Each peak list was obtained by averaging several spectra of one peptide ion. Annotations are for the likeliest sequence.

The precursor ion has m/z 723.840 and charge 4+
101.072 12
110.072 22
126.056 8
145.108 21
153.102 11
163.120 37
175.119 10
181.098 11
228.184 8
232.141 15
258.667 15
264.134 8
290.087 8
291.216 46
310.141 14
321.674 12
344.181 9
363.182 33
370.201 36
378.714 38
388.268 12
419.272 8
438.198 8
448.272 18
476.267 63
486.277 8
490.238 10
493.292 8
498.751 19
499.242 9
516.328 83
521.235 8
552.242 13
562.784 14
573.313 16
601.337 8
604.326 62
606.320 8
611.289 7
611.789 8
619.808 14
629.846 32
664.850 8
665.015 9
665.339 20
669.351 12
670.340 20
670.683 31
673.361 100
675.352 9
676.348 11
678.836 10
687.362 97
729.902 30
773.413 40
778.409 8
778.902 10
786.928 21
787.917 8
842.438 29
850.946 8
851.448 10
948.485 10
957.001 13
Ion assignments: 291.216 y1 +K(itraq4); 419.272 y2 +Q; 516.328 y3 +P; 258.667 y3²⁺; 676.348 y4 +C(cam); 773.413 y5 +P; 678.836 y9²⁺; 778.902 y11²⁺ +LS; 232.141 b1 +(itraq4)-S; 363.182 b2 +M; 476.267 b3 +L; 604.326 b4 +Q; 842.438 y6-H3PO4; 601.337 y8-H3PO4²⁺; 629.846 y9-H3PO4²⁺; 673.361 y10-H3PO4²⁺; 729.902 y11-H3PO4²⁺; 786.928 y12-H3PO4²⁺; 850.946 y13-H3PO4²⁺; 957.001 y15-H3PO4²⁺; 687.362 b5-H3PO4; 448.272 a3; 310.141 internal-PPD; 438.198 internal-PPDQ; 552.242 internal-PPDQN; 101.072 immonium Q; 145.108 intact tag; 851.448 y13-H3PO4²⁺ isotope
Best match: (itraq4)-SMLQT(ph)PPDQNLSGSK(itraq4)S(ph)PC(cam)PQK(itraq4) (confidence 95%)
Mods: an iTRAQ 4-plex tag on the N-terminus, phosphorylation on T5, an iTRAQ 4-plex tag on K15, phosphorylation on S16, carbamidomethylation on C18 and an iTRAQ 4-plex tag on K21; Elemental formula: C107[13C]9H196N31[15N]3O43P2S2; Calculated mass: 2891.3325 Da; Intensity explained: 63%; Bond coverage: 11 of 20; Source protein: Serine/arginine repetitive matrix protein 2 (Srrm2, Q8BTI8); Location: 969-989; Organism: Mus musculus; Residues whose order the peaks leave open: T5-N10, L11-S12, G13-S16

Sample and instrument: The sample was obtained from Mus musculus. Peptide fragmentation: HCD.